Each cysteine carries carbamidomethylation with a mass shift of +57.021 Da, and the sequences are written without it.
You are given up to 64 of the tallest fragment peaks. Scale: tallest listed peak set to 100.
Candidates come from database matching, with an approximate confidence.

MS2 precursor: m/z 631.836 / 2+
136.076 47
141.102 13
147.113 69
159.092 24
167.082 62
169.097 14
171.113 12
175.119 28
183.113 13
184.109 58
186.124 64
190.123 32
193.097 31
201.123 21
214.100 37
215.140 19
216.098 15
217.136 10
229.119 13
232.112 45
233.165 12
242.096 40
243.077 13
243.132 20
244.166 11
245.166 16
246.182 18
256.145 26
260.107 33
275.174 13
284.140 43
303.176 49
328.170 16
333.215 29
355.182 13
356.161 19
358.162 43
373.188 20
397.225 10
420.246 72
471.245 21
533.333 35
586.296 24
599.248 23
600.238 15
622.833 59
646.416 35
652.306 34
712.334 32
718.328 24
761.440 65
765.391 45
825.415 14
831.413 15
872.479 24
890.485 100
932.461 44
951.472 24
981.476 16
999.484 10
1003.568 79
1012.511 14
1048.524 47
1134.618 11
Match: QMIEDLISSVK
P(correct): 99%
Formula: C54H95N13O19S | Intensity explained: 50% | Cleavages seen: 10 of 10 | Order not shown by the fragments: none
Fragment matches:
* 890.49 = y8
* 1003.57 = y9
* 420.25 = y4
* 147.11 = y1
* 761.44 = y7
* 622.83 = prec-H2O++
* 232.11 = a2
* 358.16 = internal IED
* 242.10 = b2-H2O
* 533.33 = y5
* 646.42 = y6
* 260.11 = b2
* 712.33 = b6-H2O
* 333.22 = y3
* 872.48 = y8-H2O
* 599.25 = b5-H2O
* 471.25 = internal IEDL
* 201.12 = internal IS
* 373.19 = b3
* 356.16 = b3-NH3
* 246.18 = y2
* 600.24 = b5-NH3
* 825.42 = b7-H2O
* 355.18 = b3-H2O
* 183.11 = internal IS-H2O
* 229.12 = internal DL
* 1134.62 = y10
* 999.48 = b9-H2O
Probable second peptide in the scan: NVPWIFSDQR, charge 2, m/z 631.32; its peaks: y1 175.12, y2 303.18, y5 652.31, y6 765.39, y7 951.47, y8 1048.52

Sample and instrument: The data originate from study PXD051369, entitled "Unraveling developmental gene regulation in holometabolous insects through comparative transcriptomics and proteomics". Sample origin: Bombyx mori. Sample details: material: whole animal; time: egg, freshly laid (white); stage: egg. The protein sample was treated with trypsin for digestion. Spectra from Orbitrap Exploris 480, fragmentation method HCD.